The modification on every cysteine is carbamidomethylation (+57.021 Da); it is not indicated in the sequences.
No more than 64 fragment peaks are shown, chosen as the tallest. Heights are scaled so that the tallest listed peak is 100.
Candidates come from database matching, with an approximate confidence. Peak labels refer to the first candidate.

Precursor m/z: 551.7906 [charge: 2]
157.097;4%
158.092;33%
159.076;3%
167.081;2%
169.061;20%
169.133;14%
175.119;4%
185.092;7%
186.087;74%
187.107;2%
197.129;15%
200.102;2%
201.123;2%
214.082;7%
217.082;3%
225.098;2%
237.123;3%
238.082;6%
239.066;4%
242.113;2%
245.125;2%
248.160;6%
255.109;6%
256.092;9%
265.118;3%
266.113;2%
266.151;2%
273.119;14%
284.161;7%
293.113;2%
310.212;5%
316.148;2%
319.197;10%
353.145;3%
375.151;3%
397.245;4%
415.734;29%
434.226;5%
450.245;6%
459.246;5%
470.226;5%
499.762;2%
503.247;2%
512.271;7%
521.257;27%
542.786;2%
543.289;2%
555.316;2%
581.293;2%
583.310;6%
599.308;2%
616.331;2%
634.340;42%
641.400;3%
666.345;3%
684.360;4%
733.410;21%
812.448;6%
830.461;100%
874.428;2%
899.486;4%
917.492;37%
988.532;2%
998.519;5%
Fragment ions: {"y2": 248.160, "y3": 319.197, "y4": 434.226, "y5": 521.257, "y6": 634.340, "y7": 733.410, "y8": 830.461, "y8²⁺": 415.734, "y9": 917.492, "y9²⁺": 459.246, "y10": 988.532, "b2": 186.087, "b3": 273.119, "y5-H2O": 503.247, "y6-H2O": 616.331, "y8-H2O": 812.448, "y9-H2O": 899.486, "y9-H2O²⁺": 450.245, "b2-NH3": 169.061, "b3-H2O": 255.109, "b3-NH3": 256.092, "b4-NH3": 353.145, "a2": 158.092, "a3": 245.125, "precursor-H2O²⁺": 542.786, "internal SP-CO": 157.097, "internal AS": 159.076, "internal SP-H2O": 167.081, "internal PV-CO": 169.133, "internal SP": 185.092, "internal PV": 197.129, "internal IS": 201.123, "internal SPV-H2O": 266.151, "internal SPV": 284.161, "internal PVI": 310.212, "internal ISD": 316.148, "internal SDAT": 375.151, "internal SPVI": 397.245, "internal PVISD": 512.271, "internal PVISDA": 583.310, "precursor-H2O²⁺ iso1": 543.289}
First choice: NASPVISDATK
Probability correct: 99%
Mass error: +0.0 ppm
Backbone bonds with an ion: 9 of 10
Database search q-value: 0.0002
Residues the ladder does not order: T10-K11

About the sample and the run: Derived from Nicotiana benthamiana. The study asks how TOR kinase regulates the chloroplast ppGpp synthase RSH3. Proteomic runs in Nicotiana benthamiana leaves test proximity labelling of proteins by TurboID-LST8 against a TurboID-YFP control (with or without co-expressed RSH3-GFP, 30 min or 2 h biotin). They also map phosphosites on immunoprecipitated RSH3 N-terminal region-GFP after TOR inhibition with AZD-8055 or a mock control. The sample: material: leaf; treatment: biotin labelling; time: 30 min; extract: streptavidin enrichment of biotinylated proteins. Protease used: trypsin. Mass spectrometer Q Exactive, fragmentation HCD.